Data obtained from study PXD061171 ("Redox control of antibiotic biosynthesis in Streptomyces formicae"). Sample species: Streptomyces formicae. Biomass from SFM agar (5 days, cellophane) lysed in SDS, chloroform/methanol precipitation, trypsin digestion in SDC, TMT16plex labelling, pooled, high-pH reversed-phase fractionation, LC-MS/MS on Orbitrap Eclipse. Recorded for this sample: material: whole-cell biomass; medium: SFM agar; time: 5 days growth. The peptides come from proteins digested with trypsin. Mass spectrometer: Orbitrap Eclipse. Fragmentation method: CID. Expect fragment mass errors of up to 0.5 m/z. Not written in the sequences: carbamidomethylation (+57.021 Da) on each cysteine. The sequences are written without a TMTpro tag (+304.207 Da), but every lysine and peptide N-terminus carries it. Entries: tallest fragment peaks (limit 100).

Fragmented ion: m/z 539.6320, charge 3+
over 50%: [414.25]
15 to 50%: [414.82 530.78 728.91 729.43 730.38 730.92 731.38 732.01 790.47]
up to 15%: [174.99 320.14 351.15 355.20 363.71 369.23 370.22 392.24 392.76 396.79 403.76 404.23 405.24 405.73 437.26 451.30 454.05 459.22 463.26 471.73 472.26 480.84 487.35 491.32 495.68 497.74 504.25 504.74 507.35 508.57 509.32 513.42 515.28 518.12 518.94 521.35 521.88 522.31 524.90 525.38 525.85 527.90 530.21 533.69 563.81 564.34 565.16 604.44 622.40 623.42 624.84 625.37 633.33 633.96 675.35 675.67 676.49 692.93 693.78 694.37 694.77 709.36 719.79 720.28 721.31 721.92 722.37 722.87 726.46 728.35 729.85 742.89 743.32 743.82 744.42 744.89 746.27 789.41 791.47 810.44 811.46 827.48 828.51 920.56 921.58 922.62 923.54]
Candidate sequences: {"WLADTSGGRPPR": "firm, 99%"}
PTMs: only the fixed ones
Monoisotopic mass: 1615.8755 Da
Explained intensity: 42%
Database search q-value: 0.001
Protein match: TolB protein (KY5_0227c, A0A291Q171)
Location: 389-400
Protein's organism: Streptomyces formicae
Cleavage: one end was not made by the enzyme
Residues whose order the peaks leave open: T5-G8
Peak assignments: 369.23 [y3], 525.38 [y4], 827.48 [y8], 414.25 [y8^2+], 471.73 [y9^2+], 563.81 [y11^2+], 491.32 [b1], 604.44 [b2], 675.35 [b3], 790.47 [b4], 624.84 [b9^2+], 721.92 [b11^2+], 622.40 [y6-NH3], 709.36 [y7-NH3], 810.44 [y8-NH3], 533.69 [prec-H2O^3+], 370.22 [y3 isotope], 623.42 [y6-NH3 isotope], 791.47 [b4 isotope], 811.46 [y8-NH3 isotope], 828.51 [y8 isotope]